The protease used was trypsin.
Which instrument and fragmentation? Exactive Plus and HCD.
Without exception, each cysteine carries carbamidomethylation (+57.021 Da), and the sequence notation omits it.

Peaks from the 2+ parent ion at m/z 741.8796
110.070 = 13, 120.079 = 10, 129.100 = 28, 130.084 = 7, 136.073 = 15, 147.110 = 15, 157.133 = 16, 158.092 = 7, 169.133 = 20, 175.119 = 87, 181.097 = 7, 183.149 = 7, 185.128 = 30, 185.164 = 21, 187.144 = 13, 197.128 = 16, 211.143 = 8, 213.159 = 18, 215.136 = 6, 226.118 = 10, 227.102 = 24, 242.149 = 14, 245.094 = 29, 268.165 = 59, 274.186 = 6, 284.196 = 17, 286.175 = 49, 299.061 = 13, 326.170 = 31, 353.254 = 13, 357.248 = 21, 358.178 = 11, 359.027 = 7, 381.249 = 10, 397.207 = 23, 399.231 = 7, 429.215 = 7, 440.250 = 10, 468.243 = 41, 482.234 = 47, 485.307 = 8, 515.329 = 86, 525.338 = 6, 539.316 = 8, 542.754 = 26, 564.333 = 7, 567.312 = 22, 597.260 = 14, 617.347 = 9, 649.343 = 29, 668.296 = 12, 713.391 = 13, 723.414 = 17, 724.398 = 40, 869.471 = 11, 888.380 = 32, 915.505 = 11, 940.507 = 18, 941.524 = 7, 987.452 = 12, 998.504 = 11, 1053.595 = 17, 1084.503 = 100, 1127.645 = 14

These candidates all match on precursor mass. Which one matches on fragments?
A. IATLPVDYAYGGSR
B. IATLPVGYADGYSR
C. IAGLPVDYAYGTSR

Candidate B: IATLPVGYADGYSR.

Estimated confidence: 0.99
Fragment matches: 136.073 = immonium Y, 157.133 = a2+, 158.092 = y1-NH3+, 175.119 = y1+, 185.128 = b2+, 268.165 = b3-H2O+, 286.175 = b3+, 381.249 = b4-H2O+, 482.234 = y4+, 542.754 = y10++, 597.260 = y5+, 668.296 = y6+, 888.380 = y8+, 987.452 = y9+, 1084.503 = y10+